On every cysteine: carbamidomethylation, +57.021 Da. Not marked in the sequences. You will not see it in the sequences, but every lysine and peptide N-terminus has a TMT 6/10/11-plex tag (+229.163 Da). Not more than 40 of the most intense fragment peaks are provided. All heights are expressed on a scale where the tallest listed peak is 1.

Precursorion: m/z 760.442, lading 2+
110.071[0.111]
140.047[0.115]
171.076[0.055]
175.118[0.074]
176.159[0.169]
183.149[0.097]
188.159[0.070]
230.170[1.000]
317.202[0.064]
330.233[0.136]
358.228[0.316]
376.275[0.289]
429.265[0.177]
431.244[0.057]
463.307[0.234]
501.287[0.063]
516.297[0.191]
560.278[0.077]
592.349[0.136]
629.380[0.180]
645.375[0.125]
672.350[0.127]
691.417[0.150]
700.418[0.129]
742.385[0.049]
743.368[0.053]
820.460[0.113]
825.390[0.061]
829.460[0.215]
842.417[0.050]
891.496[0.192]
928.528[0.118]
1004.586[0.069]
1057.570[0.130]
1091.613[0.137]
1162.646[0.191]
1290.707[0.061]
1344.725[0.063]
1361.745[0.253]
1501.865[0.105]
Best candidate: QASLAEVESK (99%)
Mods: only the fixed ones; Monoisotopic mass: 1518.8659 Da; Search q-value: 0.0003; Source protein: AAA+ ATPase domain-containing protein (NEMVEDRAFT_v1g175144, A7SWW2); Species: Nematostella vectensis
Fragment assignments:
110.071[0.111] = n/a
140.047[0.115] = n/a
171.076[0.055] = n/a
175.118[0.074] = n/a
176.159[0.169] = n/a
183.149[0.097] = n/a
188.159[0.070] = n/a
230.170[1.000] = cleaved tag
317.202[0.064] = n/a
330.233[0.136] = a1+
358.228[0.316] = b1+
376.275[0.289] = y1+
429.265[0.177] = b2+
431.244[0.057] = n/a
463.307[0.234] = y2+
501.287[0.063] = n/a
516.297[0.191] = b3+
560.278[0.077] = n/a
592.349[0.136] = y3+
629.380[0.180] = b4+
645.375[0.125] = n/a
672.350[0.127] = n/a
691.417[0.150] = y4+
700.418[0.129] = b5+
742.385[0.049] = n/a
743.368[0.053] = n/a
820.460[0.113] = y5+
825.390[0.061] = n/a
829.460[0.215] = b6+
842.417[0.050] = n/a
891.496[0.192] = y6+
928.528[0.118] = b7+
1004.586[0.069] = y7+
1057.570[0.130] = b8+
1091.613[0.137] = y8+
1162.646[0.191] = y9+
1290.707[0.061] = n/a
1344.725[0.063] = n/a
1361.745[0.253] = n/a
1501.865[0.105] = n/a

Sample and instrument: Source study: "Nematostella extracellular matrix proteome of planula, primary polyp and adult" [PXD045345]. The sample was obtained from Nematostella vectensis. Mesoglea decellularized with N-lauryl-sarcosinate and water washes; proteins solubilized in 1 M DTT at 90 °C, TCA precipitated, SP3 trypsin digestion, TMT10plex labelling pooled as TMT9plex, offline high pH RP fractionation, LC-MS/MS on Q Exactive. Sample conditions: material: decellularized mesoglea (extracellular matrix). Proteolysis was carried out with trypsin. Instrument of acquisition: Q Exactive.